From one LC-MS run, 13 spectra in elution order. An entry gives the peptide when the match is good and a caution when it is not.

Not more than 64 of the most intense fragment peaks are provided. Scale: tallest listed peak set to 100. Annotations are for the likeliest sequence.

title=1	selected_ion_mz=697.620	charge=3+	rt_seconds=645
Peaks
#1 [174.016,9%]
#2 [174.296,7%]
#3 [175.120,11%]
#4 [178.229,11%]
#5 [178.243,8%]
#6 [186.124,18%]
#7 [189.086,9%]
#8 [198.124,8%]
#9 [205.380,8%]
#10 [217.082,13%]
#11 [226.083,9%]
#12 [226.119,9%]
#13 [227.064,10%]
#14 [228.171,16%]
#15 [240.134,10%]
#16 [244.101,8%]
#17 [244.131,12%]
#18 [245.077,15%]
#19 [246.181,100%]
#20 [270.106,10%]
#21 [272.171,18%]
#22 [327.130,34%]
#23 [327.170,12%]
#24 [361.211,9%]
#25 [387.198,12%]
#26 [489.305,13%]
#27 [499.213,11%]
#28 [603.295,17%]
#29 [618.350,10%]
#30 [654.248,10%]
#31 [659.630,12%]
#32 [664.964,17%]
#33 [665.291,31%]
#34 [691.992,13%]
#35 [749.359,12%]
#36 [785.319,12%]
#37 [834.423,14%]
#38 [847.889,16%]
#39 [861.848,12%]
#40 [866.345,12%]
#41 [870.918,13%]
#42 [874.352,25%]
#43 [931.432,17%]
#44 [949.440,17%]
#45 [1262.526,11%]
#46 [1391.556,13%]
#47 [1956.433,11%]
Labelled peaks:
246.181 y2
361.211 y3
489.305 y4
618.350 y5
834.423 y7
949.440 y8
387.198 b4
228.171 y2-H2O
931.432 y8-H2O
1262.526 y11-H3PO4
1391.556 y12-H3PO4
874.352 b16-H3PO4^2+
664.964 prec-H3PO4^3+
Call: SGKNSQEDS(ph)EDSEEKDVK
Estimated confidence: 0.65
Runners-up: SGKNS(ph)QEDSEDSEEKDVK - 0.25; S(ph)GKNSQEDSEDSEEKDVK - 0.05
The peaks do not settle the modification site.
From protein: Nuclear ubiquitous casein and cyclin-dependent kinase substrate 1 (Nucks1, Q80XU3)

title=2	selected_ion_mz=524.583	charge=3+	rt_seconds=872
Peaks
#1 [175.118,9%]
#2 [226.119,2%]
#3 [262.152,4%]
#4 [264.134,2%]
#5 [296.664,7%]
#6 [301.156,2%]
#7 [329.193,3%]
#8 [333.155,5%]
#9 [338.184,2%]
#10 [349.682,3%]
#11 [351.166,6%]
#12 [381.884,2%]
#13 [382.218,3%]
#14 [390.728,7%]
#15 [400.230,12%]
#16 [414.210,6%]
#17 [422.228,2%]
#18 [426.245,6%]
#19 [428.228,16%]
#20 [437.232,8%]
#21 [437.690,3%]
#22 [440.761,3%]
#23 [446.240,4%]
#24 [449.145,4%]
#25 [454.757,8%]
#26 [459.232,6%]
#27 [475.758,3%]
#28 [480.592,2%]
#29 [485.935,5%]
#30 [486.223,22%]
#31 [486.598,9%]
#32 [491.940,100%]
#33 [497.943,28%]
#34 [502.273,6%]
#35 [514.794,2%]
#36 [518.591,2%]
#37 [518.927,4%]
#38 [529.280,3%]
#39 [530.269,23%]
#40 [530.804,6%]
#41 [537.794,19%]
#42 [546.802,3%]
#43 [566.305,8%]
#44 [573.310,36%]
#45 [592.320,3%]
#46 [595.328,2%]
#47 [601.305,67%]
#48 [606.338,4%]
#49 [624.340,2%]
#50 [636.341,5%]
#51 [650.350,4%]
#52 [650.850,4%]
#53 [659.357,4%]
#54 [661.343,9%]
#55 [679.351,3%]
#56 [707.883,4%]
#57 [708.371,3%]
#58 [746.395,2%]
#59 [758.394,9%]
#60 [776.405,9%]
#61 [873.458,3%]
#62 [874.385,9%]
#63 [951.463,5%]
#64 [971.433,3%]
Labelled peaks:
175.118 y1
329.193 y3
426.245 y4
262.152 y5^2+
874.385 y8
437.690 y8^2+
971.433 y9
486.223 y9^2+
459.232 b5
530.269 b6
601.305 b7
349.682 b8^2+
592.320 y6-H3PO4
296.664 y6-H3PO4^2+
679.351 y7-H3PO4
776.405 y8-H3PO4
873.458 y9-H3PO4
437.232 y9-H3PO4^2+
951.463 b11-H3PO4
502.273 a6
573.310 a7
449.145 int. PPSS(ph)
Call: RGSSAAAPPSS(ph)PPPGR
Estimated confidence: 0.95
Molecular formula: C62H103N22O24P; From protein: Serine/threonine-protein kinase 32C (Stk32c, Q8QZV4)

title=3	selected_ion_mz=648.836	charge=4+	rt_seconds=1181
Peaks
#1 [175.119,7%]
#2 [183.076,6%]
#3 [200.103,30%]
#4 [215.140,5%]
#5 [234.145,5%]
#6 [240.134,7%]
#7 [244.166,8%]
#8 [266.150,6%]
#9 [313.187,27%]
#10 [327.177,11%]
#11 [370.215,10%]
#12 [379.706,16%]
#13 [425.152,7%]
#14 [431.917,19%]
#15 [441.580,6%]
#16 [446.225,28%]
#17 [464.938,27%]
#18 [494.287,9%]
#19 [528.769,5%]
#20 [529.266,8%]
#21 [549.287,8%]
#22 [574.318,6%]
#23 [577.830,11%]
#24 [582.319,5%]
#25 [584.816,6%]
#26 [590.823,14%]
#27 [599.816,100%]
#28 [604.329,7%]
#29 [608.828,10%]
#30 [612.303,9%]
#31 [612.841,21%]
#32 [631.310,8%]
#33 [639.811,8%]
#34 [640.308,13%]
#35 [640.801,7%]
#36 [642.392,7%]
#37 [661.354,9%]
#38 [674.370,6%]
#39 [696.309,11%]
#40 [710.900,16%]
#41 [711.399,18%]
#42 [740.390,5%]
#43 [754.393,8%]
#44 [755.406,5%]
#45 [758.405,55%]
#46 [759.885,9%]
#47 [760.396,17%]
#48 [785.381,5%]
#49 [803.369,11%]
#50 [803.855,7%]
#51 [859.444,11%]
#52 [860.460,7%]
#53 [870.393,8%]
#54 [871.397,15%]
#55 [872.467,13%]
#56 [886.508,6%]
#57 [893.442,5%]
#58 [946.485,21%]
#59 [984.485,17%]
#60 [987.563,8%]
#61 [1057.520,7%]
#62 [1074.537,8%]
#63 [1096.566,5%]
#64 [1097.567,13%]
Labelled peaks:
446.225 y4
574.318 y5
661.354 y6
758.405 y7
379.706 y7^2+
859.444 y8
946.485 y9
1074.537 y10
803.369 y15^2+
642.392 b5
886.508 b7
987.563 b8
494.287 b8^2+
759.885 b13^2+
612.303 b16^3+
740.390 y7-H2O
1057.520 y10-NH3
528.769 y10-H2O^2+
529.266 y10-NH3^2+
754.393 y15-H3PO4^2+
313.187 b5-NH3^2+
612.841 b11-H3PO4^2+
710.900 b13-H3PO4^2+
711.399 b13-H3PO4^2+ 13C
Call: KKEQKPFTPAS(ph)PVQSTPSKPSDK
Estimated confidence: 0.99
Molecular formula: C111H183N30O39P; From protein: Calpastatin (Cast, P51125)

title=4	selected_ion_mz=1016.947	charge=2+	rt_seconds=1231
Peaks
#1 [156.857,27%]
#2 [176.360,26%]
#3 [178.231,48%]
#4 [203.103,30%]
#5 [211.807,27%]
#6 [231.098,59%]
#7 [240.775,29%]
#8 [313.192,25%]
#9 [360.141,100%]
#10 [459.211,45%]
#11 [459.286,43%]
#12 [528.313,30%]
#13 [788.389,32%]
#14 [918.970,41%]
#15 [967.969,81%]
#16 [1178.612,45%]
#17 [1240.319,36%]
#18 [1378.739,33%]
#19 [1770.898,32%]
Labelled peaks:
459.286 y4
231.098 b2
360.141 b3
459.211 b4
528.313 y5-H3PO4
788.389 y15-H3PO4^2+
203.103 a2
967.969 prec-H3PO4^2+
Call: TEEVLSPDGS(ph)PSKS(ph)PSKK
Estimated confidence: 0.45
Runners-up: TEEVLSPDGSPS(ph)KS(ph)PSKK - 0.20; TEEVLS(ph)PDGSPSKS(ph)PSKK - 0.15; none of these - 0.20
The peaks do not settle the modification site.
From protein: Gamma-adducin (Add3, Q9QYB5)

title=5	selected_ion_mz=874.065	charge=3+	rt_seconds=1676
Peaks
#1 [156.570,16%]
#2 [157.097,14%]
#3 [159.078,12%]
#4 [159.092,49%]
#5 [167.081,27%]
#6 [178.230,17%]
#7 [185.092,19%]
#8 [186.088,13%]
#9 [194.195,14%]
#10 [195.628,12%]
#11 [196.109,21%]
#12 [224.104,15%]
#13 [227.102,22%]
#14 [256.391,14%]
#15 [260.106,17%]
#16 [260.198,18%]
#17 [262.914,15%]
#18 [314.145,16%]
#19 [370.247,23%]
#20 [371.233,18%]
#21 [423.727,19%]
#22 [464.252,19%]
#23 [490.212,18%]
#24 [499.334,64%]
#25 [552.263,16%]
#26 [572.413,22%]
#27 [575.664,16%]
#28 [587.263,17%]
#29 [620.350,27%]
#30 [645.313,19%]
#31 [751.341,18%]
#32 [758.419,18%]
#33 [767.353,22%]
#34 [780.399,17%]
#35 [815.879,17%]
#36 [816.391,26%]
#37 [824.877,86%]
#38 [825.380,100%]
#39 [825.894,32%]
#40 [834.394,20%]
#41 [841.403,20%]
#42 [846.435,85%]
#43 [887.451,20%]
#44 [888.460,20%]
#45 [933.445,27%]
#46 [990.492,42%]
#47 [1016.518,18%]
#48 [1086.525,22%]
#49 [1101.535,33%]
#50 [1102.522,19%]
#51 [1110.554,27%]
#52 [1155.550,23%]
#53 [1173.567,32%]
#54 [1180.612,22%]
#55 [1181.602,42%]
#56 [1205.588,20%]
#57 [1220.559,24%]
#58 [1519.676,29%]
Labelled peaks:
260.198 y2
620.350 y5
846.435 y7
423.727 y7^2+
990.492 y9
1205.588 y11
186.088 b2
314.145 b3
552.263 b5
370.247 y3-H2O
371.233 y3-NH3
1101.535 y10-NH3
1220.559 b12-H3PO4
841.403 prec-H3PO4^3+
Call: ANQHTVKEDAGS(ph)PSQGSPETMQLK
Estimated confidence: 0.80
Runners-up: ANQHT(ph)VKEDAGSPSQGSPETMQLK - 0.05
The peaks do not settle the modification site.
From protein: Y+L amino acid transporter 2 (Slc7a6, Q8BGK6)

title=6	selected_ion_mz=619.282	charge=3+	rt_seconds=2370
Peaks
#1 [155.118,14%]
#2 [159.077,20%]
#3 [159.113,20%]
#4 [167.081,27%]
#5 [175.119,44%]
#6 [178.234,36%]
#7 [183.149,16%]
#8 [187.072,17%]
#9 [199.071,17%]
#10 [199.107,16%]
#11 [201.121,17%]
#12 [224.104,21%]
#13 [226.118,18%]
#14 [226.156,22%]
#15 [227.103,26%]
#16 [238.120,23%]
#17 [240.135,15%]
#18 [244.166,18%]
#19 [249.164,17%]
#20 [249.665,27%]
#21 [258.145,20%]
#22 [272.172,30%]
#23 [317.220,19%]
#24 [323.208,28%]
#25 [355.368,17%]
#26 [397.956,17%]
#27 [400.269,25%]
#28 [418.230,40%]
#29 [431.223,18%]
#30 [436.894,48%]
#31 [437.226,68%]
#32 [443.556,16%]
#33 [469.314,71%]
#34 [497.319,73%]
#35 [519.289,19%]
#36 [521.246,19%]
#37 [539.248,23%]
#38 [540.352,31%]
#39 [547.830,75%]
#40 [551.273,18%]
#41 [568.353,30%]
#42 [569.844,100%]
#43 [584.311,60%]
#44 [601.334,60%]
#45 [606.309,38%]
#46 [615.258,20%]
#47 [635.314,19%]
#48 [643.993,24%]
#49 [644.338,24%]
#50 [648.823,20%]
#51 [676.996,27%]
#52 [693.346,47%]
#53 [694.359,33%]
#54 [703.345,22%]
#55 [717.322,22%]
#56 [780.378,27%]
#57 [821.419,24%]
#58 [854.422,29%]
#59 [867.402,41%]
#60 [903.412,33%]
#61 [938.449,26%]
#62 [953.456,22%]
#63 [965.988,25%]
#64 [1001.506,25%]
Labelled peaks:
418.230 y4
606.309 y6
693.346 y7
780.378 y8
867.402 y9
938.449 y10
187.072 b2
159.077 a2
Call: DAPIS(ph)PASVASSSSTPSSK
Estimated confidence: 0.70
Runners-up: DAPISPAS(ph)VASSSSTPSSK - 0.20
The peaks do not settle the modification site.
From protein: Transducin-like enhancer protein 4 (Tle4, Q62441)

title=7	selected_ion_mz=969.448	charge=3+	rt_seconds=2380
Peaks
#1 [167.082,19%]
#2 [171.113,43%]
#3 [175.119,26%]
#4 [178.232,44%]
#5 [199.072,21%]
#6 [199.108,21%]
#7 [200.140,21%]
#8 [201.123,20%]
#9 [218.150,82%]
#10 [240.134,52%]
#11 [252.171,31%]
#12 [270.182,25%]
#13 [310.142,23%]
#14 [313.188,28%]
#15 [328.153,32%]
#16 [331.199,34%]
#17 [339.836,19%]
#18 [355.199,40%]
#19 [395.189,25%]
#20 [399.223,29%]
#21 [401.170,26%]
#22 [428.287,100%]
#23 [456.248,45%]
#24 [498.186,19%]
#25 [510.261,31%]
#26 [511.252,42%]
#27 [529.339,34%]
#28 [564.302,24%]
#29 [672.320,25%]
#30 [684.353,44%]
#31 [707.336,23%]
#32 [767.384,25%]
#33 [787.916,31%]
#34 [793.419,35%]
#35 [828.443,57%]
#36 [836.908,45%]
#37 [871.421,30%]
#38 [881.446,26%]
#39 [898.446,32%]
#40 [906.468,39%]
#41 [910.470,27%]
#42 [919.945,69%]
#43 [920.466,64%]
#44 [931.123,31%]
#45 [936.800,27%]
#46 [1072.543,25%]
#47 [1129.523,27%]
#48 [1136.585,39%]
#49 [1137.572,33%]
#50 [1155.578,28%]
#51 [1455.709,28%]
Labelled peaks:
218.150 y2
428.287 y4
529.339 y5
828.443 y8
1155.578 y11
836.908 y15^2+
199.108 b2
328.153 b3
456.248 b4
684.353 b6
200.140 y2-H2O
201.123 y2-NH3
1137.572 y11-H2O
787.916 y15-H3PO4^2+
871.421 y16-H3PO4^2+
310.142 b3-H2O
881.446 b8-H2O
171.113 a2
936.800 prec-H3PO4^3+
355.199 int. PEK
401.170 int. PSDT
Call: TPEKLDNTPAS(ph)PPRS(ph)PTEPSDTPIAK
Estimated confidence: 0.65
Runners-up: TPEKLDNT(ph)PASPPRS(ph)PTEPSDTPIAK - 0.15; TPEKLDNTPAS(ph)PPRSPT(ph)EPSDTPIAK - 0.05
The peaks do not settle the modification site.
From protein: Transforming acidic coiled-coil-containing protein 2 (Tacc2, Q9JJG0)

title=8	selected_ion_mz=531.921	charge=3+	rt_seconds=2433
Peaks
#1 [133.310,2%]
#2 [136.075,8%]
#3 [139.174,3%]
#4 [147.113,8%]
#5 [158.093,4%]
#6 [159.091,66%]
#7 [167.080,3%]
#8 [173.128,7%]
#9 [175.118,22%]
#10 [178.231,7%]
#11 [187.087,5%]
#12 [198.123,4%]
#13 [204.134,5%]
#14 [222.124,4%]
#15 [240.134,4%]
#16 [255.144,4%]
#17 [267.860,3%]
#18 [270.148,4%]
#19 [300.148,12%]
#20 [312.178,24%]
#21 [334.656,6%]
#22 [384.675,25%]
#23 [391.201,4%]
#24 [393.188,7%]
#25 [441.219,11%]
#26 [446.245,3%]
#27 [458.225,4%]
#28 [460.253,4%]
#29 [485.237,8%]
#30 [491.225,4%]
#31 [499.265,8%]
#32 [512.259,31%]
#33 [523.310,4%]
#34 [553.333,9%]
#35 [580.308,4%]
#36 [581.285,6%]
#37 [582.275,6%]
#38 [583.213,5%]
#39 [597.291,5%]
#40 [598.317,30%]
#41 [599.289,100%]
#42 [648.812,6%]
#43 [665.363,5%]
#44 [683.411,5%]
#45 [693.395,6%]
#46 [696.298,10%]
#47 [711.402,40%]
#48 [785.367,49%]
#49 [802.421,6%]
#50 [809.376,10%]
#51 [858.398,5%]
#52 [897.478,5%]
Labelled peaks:
175.118 y1
312.178 y2
441.219 y3
512.259 y4
599.289 y5
300.148 y5^2+
785.367 y6
393.188 y6^2+
583.213 b5
696.298 b6
809.376 b7
158.093 y1-NH3
384.675 y6-NH3^2+
485.237 b5-H3PO4
598.317 b6-H3PO4
711.402 b7-H3PO4
897.478 b8-H3PO4
499.265 prec-H3PO4^3+
159.091 Imm-W
Call: T(ph)GSKELLWSAEHR
Estimated confidence: 0.55
Runners-up: TGS(ph)KELLWSAEHR - 0.45
The peaks do not settle the modification site.
From protein: PEX5-related protein (Pex5l, Q8C437)

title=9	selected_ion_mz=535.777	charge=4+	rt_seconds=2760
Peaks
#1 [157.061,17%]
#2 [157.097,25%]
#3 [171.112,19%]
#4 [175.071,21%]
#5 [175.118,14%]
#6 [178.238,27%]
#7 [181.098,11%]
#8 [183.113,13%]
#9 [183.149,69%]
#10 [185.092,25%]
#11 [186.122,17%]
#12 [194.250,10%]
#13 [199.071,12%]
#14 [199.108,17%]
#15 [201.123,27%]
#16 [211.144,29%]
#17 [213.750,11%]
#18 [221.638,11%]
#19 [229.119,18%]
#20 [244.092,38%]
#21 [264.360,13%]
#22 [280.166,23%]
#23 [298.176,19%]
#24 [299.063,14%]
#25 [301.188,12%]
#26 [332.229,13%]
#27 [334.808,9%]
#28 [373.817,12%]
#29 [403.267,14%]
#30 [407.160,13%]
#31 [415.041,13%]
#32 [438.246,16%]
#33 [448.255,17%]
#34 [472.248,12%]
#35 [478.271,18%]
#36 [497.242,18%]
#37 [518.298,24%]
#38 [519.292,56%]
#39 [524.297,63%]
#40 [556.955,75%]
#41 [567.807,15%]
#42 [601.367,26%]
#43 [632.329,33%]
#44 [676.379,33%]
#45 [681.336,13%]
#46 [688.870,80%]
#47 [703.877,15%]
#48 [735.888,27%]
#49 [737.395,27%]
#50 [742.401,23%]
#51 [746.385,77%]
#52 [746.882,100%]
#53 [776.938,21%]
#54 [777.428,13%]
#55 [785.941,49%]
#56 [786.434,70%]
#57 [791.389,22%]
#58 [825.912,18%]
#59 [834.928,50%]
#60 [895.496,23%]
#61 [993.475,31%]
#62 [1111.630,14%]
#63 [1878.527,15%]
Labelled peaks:
332.229 y3
403.267 y4
601.367 y6
301.188 y6^2+
993.475 y9
497.242 y9^2+
834.928 y15^2+
556.955 y15^3+
175.071 b2
895.496 y9-H3PO4
448.255 y9-H3PO4^2+
785.941 y15-H3PO4^2+
157.061 b2-H2O
244.092 b3-H2O
280.166 int. SPL-H2O
298.176 int. SPL
676.379 int. PTVQLH
Call: SSSPLPTVQLHPQS(ph)PTAGKK
Estimated confidence: 0.90
Molecular formula: C90H151N26O32P; From protein: Protocadherin 7 (Pcdh7, A0A0A6YY83)

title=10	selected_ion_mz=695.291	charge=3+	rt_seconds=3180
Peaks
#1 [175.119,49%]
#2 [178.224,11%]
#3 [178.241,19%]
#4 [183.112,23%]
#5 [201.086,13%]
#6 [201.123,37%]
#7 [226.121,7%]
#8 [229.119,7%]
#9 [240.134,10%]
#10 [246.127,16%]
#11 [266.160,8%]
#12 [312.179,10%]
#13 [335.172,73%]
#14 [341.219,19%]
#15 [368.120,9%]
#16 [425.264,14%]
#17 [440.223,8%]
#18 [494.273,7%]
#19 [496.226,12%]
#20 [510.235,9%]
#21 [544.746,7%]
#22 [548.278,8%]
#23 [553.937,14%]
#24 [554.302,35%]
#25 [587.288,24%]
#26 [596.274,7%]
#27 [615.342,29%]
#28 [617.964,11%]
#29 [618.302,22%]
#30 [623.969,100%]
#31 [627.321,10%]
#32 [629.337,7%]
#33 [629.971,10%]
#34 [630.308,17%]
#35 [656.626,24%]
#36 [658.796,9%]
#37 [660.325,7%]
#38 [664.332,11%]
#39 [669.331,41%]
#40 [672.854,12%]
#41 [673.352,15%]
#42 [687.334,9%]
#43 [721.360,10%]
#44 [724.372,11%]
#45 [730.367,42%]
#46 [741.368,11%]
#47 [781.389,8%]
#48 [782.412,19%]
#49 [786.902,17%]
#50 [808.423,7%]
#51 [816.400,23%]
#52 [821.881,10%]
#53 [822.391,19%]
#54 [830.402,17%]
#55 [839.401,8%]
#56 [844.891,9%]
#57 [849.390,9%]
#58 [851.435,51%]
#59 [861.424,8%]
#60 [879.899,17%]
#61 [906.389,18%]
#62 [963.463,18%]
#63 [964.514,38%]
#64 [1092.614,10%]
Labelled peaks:
175.119 y1
312.179 y2
425.264 y3
554.302 y4
669.331 y5
335.172 y5^2+
782.412 y6
664.332 y10^2+
844.891 y13^2+
229.119 b2
851.435 y7-H3PO4
964.514 y8-H3PO4
1092.614 y9-H3PO4
587.288 y9-NH3^2+
615.342 y10-H3PO4^2+
672.854 y11-H3PO4^2+
730.367 y12-H3PO4^2+
906.389 b15-H3PO4^2+
201.123 a2
368.120 a3
266.160 int. HK
494.273 int. DHKL
673.352 y11-H3PO4^2+ 13C
Call: EVS(ph)MDDHKLS(ph)LDELHR
Estimated confidence: 0.99
Molecular formula: C80H132N24O35P2S; From protein: Sodium/potassium-transporting ATPase subunit alpha-1 (Atp1a1, Q8VDN2)

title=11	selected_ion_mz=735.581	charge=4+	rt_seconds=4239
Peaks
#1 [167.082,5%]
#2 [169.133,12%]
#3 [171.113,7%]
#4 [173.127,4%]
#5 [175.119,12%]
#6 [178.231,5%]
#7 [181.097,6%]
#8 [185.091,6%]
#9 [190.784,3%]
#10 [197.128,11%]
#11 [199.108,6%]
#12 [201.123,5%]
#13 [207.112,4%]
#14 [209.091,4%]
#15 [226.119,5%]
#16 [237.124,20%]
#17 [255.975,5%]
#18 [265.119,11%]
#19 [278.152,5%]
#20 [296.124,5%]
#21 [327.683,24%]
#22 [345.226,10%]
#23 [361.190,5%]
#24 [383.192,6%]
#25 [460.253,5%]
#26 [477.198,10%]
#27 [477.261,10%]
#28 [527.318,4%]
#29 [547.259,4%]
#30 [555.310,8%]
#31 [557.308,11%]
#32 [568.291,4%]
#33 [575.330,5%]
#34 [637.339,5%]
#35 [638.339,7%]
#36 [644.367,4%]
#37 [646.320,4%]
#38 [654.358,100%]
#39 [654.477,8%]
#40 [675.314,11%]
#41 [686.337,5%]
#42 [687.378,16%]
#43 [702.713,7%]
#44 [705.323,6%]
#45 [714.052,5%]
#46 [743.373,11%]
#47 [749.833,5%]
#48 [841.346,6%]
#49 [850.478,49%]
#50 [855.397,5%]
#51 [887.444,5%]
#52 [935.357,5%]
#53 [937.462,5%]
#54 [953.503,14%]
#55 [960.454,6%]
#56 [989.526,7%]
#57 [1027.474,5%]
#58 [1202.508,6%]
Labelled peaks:
175.119 y1
345.226 y3
460.253 y4
557.308 y5
654.358 y6
327.683 y6^2+
850.478 y8
265.119 b2
637.339 y6-NH3
477.198 b4-H3PO4
935.357 b8-H3PO4
1202.508 b11-H3PO4
237.124 a2
169.133 int. PV-CO
171.113 int. GL
181.097 int. PT-H2O
197.128 int. PV
199.108 int. PT
226.119 int. QP
383.192 int. PGLD
675.314 int. PTFSNQ
Call: TYET(ph)PPPS(ph)PGLDPTFSNQPVPPDAVR
Estimated confidence: 0.60
Runners-up: TYET(ph)PPPSPGLDPTFS(ph)NQPVPPDAVR - 0.10; TYET(ph)PPPSPGLDPT(ph)FSNQPVPPDAVR - 0.05; none of these - 0.25
The peaks do not settle the modification site.

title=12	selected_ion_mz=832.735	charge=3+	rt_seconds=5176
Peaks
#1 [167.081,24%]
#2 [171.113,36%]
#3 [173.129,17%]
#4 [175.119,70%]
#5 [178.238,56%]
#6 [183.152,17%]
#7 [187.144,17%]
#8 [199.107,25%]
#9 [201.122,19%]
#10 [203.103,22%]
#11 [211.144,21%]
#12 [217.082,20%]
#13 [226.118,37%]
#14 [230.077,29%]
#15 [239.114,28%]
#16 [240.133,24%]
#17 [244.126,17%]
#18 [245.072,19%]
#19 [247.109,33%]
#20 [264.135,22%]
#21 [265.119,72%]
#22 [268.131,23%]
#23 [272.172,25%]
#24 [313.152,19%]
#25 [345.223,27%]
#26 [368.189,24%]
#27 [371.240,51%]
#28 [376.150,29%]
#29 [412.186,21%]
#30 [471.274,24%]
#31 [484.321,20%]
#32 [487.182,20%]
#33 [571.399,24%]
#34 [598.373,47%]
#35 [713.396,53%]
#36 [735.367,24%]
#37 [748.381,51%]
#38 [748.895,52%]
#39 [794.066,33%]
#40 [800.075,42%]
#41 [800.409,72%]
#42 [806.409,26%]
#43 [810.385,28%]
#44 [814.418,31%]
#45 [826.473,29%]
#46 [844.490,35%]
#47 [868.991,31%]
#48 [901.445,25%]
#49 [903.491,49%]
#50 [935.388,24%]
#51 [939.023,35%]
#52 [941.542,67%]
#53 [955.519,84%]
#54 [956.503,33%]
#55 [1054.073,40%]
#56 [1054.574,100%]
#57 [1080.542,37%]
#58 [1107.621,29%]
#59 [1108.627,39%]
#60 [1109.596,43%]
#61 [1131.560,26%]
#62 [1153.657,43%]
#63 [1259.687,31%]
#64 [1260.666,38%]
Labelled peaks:
175.119 y1
371.240 y3
484.321 y4
598.373 y5
713.396 y6
826.473 y7
955.519 y8
1054.574 y9
1153.657 y10
735.367 y19^3+
376.150 b3-H2O
265.119 a2
800.075 prec-H3PO4^3+
800.409 prec-H3PO4^3+ 13C
Call: EYTEAS(ph)PLEDKVVELDNIPVR
Estimated confidence: 0.75
Runners-up: EYT(ph)EASPLEDKVVELDNIPVR - 0.10
The peaks do not settle the modification site.
From protein: Intermembrane lipid transfer protein VPS13A (Vps13a, Q5H8C4)

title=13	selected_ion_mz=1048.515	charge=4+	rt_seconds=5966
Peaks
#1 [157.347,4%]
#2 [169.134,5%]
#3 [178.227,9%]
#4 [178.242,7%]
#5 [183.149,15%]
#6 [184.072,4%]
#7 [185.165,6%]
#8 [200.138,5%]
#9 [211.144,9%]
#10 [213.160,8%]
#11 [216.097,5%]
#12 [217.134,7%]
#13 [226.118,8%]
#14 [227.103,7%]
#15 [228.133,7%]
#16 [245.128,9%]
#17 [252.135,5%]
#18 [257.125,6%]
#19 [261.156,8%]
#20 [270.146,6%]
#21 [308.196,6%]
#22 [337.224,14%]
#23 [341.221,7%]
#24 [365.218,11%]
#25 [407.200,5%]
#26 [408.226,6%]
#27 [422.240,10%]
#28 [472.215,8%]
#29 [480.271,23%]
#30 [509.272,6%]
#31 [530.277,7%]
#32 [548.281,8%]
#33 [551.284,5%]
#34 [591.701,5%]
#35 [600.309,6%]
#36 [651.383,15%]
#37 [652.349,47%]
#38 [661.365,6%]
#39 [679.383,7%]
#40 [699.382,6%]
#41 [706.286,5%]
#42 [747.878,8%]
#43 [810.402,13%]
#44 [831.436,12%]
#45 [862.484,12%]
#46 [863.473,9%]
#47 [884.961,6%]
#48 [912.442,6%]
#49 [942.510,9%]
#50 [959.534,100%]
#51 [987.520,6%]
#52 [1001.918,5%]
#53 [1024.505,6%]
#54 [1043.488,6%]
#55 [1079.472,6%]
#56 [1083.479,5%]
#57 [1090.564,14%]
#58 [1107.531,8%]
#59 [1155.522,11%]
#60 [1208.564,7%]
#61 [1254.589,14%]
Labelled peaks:
261.156 y2
408.226 y3
652.349 y5
862.484 y7
959.534 y8
480.271 y8^2+
1090.564 y9
884.961 y17^2+
216.097 b2
472.215 b4
600.309 b5
1155.522 b10
1254.589 b11
942.510 y8-NH3
183.149 int. IP-CO
211.144 int. IP
217.134 int. PF-CO
227.103 int. PE
245.128 int. PF
252.135 int. PGP
257.125 int. QQ
270.146 int. PTA
308.196 int. PPL
365.218 int. IPGP
422.240 int. PGPLG
509.272 int. PGPLGS
699.382 int. PPLPFF
Call: SQQQKPEEEAVSSSQS(ph)PTATEIPGPLGSGLMPPLPFFNK
Estimated confidence: 0.45
Runners-up: SQQQKPEEEAVSSS(ph)QSPTATEIPGPLGSGLMPPLPFFNK - 0.10; SQQQKPEEEAVSS(ph)SQSPTATEIPGPLGSGLMPPLPFFNK - 0.10; SQQQKPEEEAVS(ph)SSQSPTATEIPGPLGSGLMPPLPFFNK - 0.05; none of these - 0.30
The peaks do not settle the modification site.

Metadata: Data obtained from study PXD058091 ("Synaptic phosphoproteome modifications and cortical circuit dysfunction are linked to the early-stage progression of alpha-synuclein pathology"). The sample was obtained from Mus musculus. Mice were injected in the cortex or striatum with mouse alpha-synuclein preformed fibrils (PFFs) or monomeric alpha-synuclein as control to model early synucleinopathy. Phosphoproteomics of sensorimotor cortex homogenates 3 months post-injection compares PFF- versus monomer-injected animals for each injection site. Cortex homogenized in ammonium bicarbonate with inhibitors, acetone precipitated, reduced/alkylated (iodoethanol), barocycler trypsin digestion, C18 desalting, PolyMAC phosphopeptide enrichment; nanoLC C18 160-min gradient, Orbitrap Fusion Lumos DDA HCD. The sample: strain: C57; material: sensorimotor cortex homogenate; treatment: monomeric alpha-synuclein (control); time: 3 months post-injection; extract: phosphopeptide enrichment (PolyMAC). The proteins were cleaved with trypsin. Peptides were fragmented with HCD and the spectra were recorded on Orbitrap Fusion Lumos.